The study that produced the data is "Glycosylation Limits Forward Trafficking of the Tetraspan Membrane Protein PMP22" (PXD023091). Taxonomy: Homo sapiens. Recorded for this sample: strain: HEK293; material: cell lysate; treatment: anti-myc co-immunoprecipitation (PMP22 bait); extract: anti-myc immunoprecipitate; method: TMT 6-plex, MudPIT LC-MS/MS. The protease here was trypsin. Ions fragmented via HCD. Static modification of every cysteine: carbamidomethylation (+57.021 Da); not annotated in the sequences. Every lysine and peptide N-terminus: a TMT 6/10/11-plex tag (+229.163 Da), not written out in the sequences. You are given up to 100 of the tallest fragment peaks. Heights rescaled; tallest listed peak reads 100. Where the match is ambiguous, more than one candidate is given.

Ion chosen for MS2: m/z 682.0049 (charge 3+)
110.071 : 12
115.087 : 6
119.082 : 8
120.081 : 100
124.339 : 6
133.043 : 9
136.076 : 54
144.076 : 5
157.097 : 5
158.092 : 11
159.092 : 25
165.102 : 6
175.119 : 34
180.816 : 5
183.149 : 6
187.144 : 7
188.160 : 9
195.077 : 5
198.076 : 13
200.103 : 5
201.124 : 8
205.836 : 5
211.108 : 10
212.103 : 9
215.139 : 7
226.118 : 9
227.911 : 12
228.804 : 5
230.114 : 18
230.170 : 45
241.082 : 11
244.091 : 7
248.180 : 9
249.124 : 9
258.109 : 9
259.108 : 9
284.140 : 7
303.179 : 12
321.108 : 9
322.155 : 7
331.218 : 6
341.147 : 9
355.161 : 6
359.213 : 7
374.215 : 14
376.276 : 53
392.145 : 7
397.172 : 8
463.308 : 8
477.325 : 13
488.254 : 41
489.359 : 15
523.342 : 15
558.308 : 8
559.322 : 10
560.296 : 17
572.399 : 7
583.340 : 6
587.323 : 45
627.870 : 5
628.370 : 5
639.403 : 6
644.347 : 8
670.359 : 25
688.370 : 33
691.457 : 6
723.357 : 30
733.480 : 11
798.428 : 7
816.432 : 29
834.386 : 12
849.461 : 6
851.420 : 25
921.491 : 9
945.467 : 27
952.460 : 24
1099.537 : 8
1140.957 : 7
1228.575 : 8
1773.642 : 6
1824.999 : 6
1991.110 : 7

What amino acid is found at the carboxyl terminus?
Arginine (R)

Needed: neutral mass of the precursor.
2042.993 Da, obtained as 3 × (m/z − 1.00728).

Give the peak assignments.
- 175.12: y1+
- 303.18: y2+
- 374.22: y3+
- 560.30: y4+
- 723.36: y5+
- 851.42: y6+
- 952.46: y7+
- 1099.54: y8+
- 1228.58: y9+
- 359.21: b1+
- 488.25: b2+
- 587.32: b3+
- 688.37: b4+
- 816.43: b5+
- 945.47: b6+
- 158.09: y1-NH3+
- 834.39: y6-NH3+
- 670.36: b4-H2O+
- 798.43: b5-H2O+
- 331.22: a1+
- 559.32: a3+
- 200.10: int. AQ
- 201.12: int. VT
- 212.10: int. TQ-H2O
- 230.11: int. TQ
- 249.12: int. FT
- 258.11: int. QE
- 120.08: imm(F)
- 136.08: imm(Y)
- 159.09: imm(W)
- 230.17: intact tag

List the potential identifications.
EEVTQEFTQYWAQR (99%)

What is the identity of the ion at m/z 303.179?
The ion at m/z 303.179 is y2+, corresponding to the last 2 residues (QR), charge 1+.

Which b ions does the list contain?
b1, b2, b3, b4, b5 and b6.